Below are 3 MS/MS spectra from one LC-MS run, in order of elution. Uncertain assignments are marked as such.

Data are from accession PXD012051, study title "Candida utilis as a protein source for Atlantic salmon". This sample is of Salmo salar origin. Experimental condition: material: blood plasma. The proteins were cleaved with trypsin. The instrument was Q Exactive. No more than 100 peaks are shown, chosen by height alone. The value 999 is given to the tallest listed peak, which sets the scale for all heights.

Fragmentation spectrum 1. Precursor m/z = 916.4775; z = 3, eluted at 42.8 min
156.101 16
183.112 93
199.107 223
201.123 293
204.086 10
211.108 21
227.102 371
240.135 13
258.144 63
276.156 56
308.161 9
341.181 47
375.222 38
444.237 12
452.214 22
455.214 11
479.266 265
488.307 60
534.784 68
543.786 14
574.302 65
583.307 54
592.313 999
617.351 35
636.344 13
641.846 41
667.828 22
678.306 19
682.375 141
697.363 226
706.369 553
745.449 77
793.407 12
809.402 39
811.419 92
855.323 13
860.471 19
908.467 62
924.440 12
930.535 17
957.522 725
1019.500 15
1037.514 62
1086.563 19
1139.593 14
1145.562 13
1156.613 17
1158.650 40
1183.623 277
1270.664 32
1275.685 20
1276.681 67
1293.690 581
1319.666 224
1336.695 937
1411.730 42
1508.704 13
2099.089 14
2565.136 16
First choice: MFTVLNM[+15.9949]ATSNLLKNKGSLQFEDK picked at isotope +2
How sure: very low, 30%
Alternatives: something else [moderate, 70%]
Peak identities: 583.307 is y10++, 1293.690 is y11+, 1183.623 is y21++, 592.313 is b5+, 706.369 is b6+, 924.440 is b8+, 1275.685 is y11-H2O+, 1276.681 is y11-NH3+, 574.302 is b5-H2O+, 240.135 is internal-GSL-H2O, 258.144 is internal-GSL

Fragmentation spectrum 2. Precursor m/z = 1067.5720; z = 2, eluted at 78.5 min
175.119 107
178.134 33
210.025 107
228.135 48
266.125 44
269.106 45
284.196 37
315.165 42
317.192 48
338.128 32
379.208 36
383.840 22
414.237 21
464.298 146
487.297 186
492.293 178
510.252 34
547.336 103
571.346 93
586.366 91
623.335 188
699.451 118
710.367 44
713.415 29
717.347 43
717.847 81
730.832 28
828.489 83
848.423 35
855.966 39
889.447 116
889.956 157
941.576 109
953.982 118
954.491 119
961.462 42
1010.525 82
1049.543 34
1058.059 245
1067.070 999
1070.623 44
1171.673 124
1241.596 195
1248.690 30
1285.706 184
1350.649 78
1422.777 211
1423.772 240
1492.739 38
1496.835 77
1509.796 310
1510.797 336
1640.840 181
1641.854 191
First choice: LLGAHMSHNTELEIVGLAAR picked at isotope +2
How sure: very high, 99%
Alternatives: none in contention
Elemental formula: C92H154N28O28S | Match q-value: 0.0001
Peak identities: 175.119 is y1+, 317.192 is y3+, 487.297 is y5+, 586.366 is y6+, 699.451 is y7+, 828.489 is y8+, 941.576 is y9+, 1070.623 is y10+, 1171.673 is y11+, 1285.706 is y12+, 1422.777 is y13+, 1509.796 is y14+, 1640.840 is y15+, 889.447 is y16++, 284.196 is b3+, 492.293 is b5+, 623.335 is b6+, 710.367 is b7+, 961.462 is b9+, 717.347 is b13++, 464.298 is a5+, 1058.059 is prec-NH3++, 266.125 is internal-GAH, 269.106 is internal-HM, 379.208 is internal-LGAH, 717.847 is b13++ 13C, 889.956 is y16++ 13C, 1423.772 is y13+ 13C, 1510.797 is y14+ 13C, 1641.854 is y15+ 13C

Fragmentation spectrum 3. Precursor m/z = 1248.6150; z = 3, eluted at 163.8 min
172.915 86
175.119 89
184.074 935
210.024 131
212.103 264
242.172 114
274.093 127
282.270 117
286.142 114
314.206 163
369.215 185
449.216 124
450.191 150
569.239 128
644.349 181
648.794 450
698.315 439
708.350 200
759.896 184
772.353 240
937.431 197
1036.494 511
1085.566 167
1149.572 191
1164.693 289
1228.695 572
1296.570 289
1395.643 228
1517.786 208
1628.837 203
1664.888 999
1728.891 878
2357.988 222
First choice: TFDNSAFEVDAVVFAMGLVPNPSALLVNDM[+15.9949]LAMAR picked at isotope +2
How sure: low, 55%
Alternatives: TFDNSAFEVDAVVFAMGLVPNPSALLVNDMLAM[+15.9949]AR picked at isotope +2 [very low, 35%]
Peak identities (first sequence): 175.119 is y1+, 708.350 is y6+, 937.431 is y8+, 1036.494 is y9+, 1149.572 is y10+, 1517.786 is y14+, 1728.891 is y16+, 1296.570 is b12+, 1395.643 is b13+, 1664.888 is y16-CH4SO+, 286.142 is internal-VDA, 369.215 is internal-PSAL